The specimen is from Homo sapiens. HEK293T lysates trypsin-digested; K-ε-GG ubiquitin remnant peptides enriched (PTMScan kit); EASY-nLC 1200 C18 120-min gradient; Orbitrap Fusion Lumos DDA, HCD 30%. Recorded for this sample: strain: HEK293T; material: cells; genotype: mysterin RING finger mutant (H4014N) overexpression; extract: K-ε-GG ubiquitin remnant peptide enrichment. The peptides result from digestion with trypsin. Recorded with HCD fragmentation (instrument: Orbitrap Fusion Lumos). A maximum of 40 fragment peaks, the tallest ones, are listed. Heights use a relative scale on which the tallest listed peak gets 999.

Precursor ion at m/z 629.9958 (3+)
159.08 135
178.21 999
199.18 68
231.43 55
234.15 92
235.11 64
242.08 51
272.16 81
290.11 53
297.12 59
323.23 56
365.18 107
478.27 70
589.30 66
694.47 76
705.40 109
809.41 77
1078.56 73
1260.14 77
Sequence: SALLDFYMK(gg)NILMSK (confidence 0.99)
Modifications: a diglycine remnant of ubiquitin on K9
Elemental formula: C85H138N20O24S2
Monoisotopic mass: 1886.9634 Da
Precursor mass error: +1.1 ppm
Intensity explained: 28%
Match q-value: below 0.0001
From protein: Stalled ribosome sensor GCN1 (GCN1, Q92616)
Protein positions: 221-235
Protein's organism: Homo sapiens
Neutral mass: 1886.966 Da
Annotation:
y2	234.15
y3	365.18
y4	478.27
y6	705.40
y8	1078.56
b2	159.08
b3	272.16